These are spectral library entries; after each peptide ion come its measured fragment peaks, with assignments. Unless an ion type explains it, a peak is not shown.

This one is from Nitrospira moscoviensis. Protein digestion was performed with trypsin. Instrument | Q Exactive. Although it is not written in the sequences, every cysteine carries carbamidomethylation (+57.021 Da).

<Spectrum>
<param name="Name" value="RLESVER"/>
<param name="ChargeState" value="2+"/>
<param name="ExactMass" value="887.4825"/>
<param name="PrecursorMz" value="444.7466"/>
<peakList>
<pt mz="72.08" intensity="160" ann="imm V"/>
<pt mz="86.10" intensity="520" ann="imm L/I"/>
<pt mz="102.06" intensity="127" ann="imm E"/>
<pt mz="112.09" intensity="231" ann="imm R-NH3"/>
<pt mz="157.11" intensity="97" ann="y1-H2O"/>
<pt mz="158.09" intensity="159" ann="y1-NH3"/>
<pt mz="175.12" intensity="999" ann="y1"/>
<pt mz="287.13" intensity="98" ann="y2-NH3"/>
<pt mz="435.74" intensity="57" ann="p-H2O²⁺"/>
<pt mz="436.23" intensity="513" ann="p-NH3²⁺"/>
<pt mz="486.26" intensity="143" ann="b4"/>
<pt mz="490.26" intensity="116" ann="y4"/>
<pt mz="557.34" intensity="95" ann="a5"/>
<pt mz="585.33" intensity="154" ann="b5"/>
<pt mz="619.30" intensity="105" ann="y5"/>
<pt mz="686.38" intensity="119" ann="a6"/>
<pt mz="697.35" intensity="62" ann="b6-NH3"/>
<pt mz="714.37" intensity="136" ann="b6"/>
<pt mz="715.37" intensity="81" ann="y6-NH3"/>
<pt mz="732.38" intensity="153" ann="y6"/>
</peakList>
</Spectrum>
Confidence in the match: 99%

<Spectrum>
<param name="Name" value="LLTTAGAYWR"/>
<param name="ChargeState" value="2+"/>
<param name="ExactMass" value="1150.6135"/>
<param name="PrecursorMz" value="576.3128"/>
<peakList>
<pt mz="86.10" intensity="999" ann="imm L/I"/>
<pt mz="175.12" intensity="145" ann="y1"/>
<pt mz="185.09" intensity="88" ann="int(TT-H2O)"/>
<pt mz="199.18" intensity="503" ann="a2"/>
<pt mz="203.10" intensity="48" ann="int(TT)"/>
<pt mz="215.14" intensity="39" ann="int(LT)"/>
<pt mz="227.17" intensity="177" ann="b2"/>
<pt mz="344.17" intensity="83" ann="y2-NH3"/>
<pt mz="507.24" intensity="40" ann="y3-NH3"/>
<pt mz="524.26" intensity="53" ann="y3"/>
<pt mz="652.32" intensity="281" ann="y5"/>
<pt mz="723.35" intensity="186" ann="y6"/>
<pt mz="824.40" intensity="173" ann="y7"/>
<pt mz="925.45" intensity="331" ann="y8"/>
</peakList>
</Spectrum>
Confidence in the match: 99%

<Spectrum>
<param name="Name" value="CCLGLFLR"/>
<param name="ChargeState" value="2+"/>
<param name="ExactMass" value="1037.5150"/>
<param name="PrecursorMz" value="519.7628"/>
<peakList>
<pt mz="86.10" intensity="685" ann="imm L/I"/>
<pt mz="120.08" intensity="352" ann="imm F"/>
<pt mz="133.04" intensity="596" ann="a1"/>
<pt mz="175.12" intensity="504" ann="y1"/>
<pt mz="271.18" intensity="106" ann="y2-NH3"/>
<pt mz="284.20" intensity="110" ann="int(LGL)"/>
<pt mz="293.07" intensity="130" ann="a2"/>
<pt mz="318.18" intensity="139" ann="int(GLF)"/>
<pt mz="321.07" intensity="346" ann="b2"/>
<pt mz="418.24" intensity="122" ann="y3-NH3"/>
<pt mz="435.27" intensity="257" ann="y3"/>
<pt mz="548.35" intensity="130" ann="y4"/>
<pt mz="605.37" intensity="999" ann="y5"/>
<pt mz="718.46" intensity="736" ann="y6"/>
<pt mz="878.49" intensity="173" ann="y7"/>
</peakList>
</Spectrum>
Confidence in the match: 99%

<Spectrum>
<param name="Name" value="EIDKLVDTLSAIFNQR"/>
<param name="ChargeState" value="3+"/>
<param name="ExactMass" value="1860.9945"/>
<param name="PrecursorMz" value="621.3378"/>
<peakList>
<pt mz="131.08" intensity="71" ann="int(SA-CO)"/>
<pt mz="157.13" intensity="155" ann="int(AI-CO)"/>
<pt mz="158.09" intensity="73" ann="y1-NH3"/>
<pt mz="159.08" intensity="75" ann="int(SA)"/>
<pt mz="175.12" intensity="379" ann="y1"/>
<pt mz="183.11" intensity="51" ann="int(LS-H2O)"/>
<pt mz="185.13" intensity="189" ann="int(AI)"/>
<pt mz="201.12" intensity="50" ann="int(LS)"/>
<pt mz="213.16" intensity="46" ann="int(LV)"/>
<pt mz="215.14" intensity="998" ann="a2"/>
<pt mz="217.08" intensity="75" ann="int(DT)"/>
<pt mz="225.12" intensity="158" ann="b2-H2O"/>
<pt mz="243.13" intensity="555" ann="b2"/>
<pt mz="286.15" intensity="88" ann="y2-NH3"/>
<pt mz="303.18" intensity="93" ann="y2"/>
<pt mz="340.15" intensity="46" ann="b3-H2O"/>
<pt mz="400.19" intensity="106" ann="y3-NH3"/>
<pt mz="417.22" intensity="271" ann="y3"/>
<pt mz="486.25" intensity="47" ann="b4"/>
<pt mz="547.26" intensity="67" ann="y4-NH3"/>
<pt mz="564.29" intensity="999" ann="y4"/>
<pt mz="581.33" intensity="135" ann="b5-H2O"/>
<pt mz="599.34" intensity="65" ann="b5"/>
<pt mz="677.37" intensity="534" ann="y5"/>
<pt mz="680.40" intensity="129" ann="b6-H2O"/>
<pt mz="698.40" intensity="91" ann="b6"/>
<pt mz="748.41" intensity="346" ann="y6"/>
<pt mz="795.42" intensity="116" ann="b7-H2O"/>
<pt mz="813.44" intensity="52" ann="b7"/>
<pt mz="835.44" intensity="733" ann="y7"/>
<pt mz="896.47" intensity="125" ann="b8-H2O"/>
<pt mz="914.49" intensity="79" ann="b8"/>
</peakList>
</Spectrum>
Confidence in the match: 99%

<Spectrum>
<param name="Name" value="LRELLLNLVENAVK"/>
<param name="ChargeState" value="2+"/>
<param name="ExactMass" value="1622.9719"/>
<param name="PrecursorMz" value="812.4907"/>
<peakList>
<pt mz="129.10" intensity="819" ann="y1-H2O"/>
<pt mz="130.09" intensity="347" ann="y1-NH3"/>
<pt mz="147.11" intensity="999" ann="y1"/>
<pt mz="246.18" intensity="356" ann="y2"/>
<pt mz="317.22" intensity="310" ann="y3"/>
<pt mz="431.27" intensity="304" ann="y4"/>
<pt mz="483.31" intensity="323" ann="b8²⁺"/>
<pt mz="560.30" intensity="294" ann="y5"/>
<pt mz="689.91" intensity="597" ann="b12²⁺"/>
<pt mz="852.53" intensity="511" ann="b7"/>
<pt mz="965.62" intensity="507" ann="b8"/>
<pt mz="1064.67" intensity="309" ann="b9"/>
<pt mz="1193.72" intensity="345" ann="b10"/>
<pt mz="1307.74" intensity="292" ann="b11"/>
<pt mz="1477.87" intensity="333" ann="b13"/>
</peakList>
</Spectrum>
Confidence in the match: 99%